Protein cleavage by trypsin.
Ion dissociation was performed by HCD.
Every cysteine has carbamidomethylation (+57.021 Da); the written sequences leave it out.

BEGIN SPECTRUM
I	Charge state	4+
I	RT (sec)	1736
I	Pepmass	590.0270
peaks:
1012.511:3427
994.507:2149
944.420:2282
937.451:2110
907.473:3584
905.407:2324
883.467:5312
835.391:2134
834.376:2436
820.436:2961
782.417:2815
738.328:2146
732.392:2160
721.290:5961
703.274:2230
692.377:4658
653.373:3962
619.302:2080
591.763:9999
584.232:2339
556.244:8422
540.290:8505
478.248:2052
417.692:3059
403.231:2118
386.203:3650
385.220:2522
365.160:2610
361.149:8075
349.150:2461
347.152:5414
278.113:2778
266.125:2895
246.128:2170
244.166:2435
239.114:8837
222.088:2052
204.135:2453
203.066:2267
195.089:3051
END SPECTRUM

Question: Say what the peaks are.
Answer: 403.23 is y3, 540.29 is y4, 653.37 is y5, 782.42 is y6, 883.47 is y7, 1012.51 is y8, 239.11 is b2, 584.23 is b5, 721.29 is b6, 361.15 is b6^2, 834.38 is b7, 417.69 is b7^2, 556.24 is b9^2, 591.76 is b10^2, 385.22 is y3-H2O, 386.20 is y3-NH3, 703.27 is b6-H2O, 266.13 is internal HQ, 278.11 is internal YN, 349.15 is internal YNA

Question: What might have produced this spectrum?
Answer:
  THEESHIYNAYETEIHQQK - confident, 99%

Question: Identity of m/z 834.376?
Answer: That peak, m/z 834.376, is b7: the first 7 residues (THEESHI), charge 1+.

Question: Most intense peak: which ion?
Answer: Identity of m/z 591.763: b10^2 - the first 10 residues (THEESHIYNA), charge 2+.

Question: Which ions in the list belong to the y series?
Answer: y3, y4, y5, y6, y7 and y8.